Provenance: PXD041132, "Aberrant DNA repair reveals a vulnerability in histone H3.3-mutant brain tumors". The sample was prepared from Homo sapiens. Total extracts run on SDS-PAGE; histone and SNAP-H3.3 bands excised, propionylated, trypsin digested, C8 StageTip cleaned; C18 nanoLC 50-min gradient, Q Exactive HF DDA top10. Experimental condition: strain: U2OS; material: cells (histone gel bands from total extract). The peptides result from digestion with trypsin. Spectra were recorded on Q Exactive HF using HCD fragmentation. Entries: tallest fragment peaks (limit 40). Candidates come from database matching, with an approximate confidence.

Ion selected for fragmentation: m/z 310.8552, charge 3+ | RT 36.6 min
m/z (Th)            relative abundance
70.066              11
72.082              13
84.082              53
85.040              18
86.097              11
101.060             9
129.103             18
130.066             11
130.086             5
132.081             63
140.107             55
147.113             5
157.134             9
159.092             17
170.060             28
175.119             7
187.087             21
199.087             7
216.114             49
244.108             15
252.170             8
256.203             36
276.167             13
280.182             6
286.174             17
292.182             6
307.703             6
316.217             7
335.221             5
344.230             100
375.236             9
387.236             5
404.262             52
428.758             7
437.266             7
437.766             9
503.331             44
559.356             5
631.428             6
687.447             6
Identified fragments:
m/z 72.082: V immonium
m/z 84.082: K-17 immonium
m/z 129.103: y1-18
m/z 130.086: y1-17
m/z 147.113: y1
m/z 159.092: W immonium
m/z 216.114: a2
m/z 244.108: b2
m/z 252.170: y4^2+
m/z 335.221: y5-18^2+
m/z 344.230: y5^2+
m/z 387.236: y3-17
m/z 404.262: y3
m/z 428.758: y6-17^2+
m/z 437.266: y6^2+
m/z 503.331: y4
m/z 687.447: y5
Assignment: GWK(prop)VTRK (probable, 90%)
Formula: C43H71N13O10
Monoisotopic mass: 929.5447 Da
Explained intensity: 52%
Bonds covered: 5 of 6
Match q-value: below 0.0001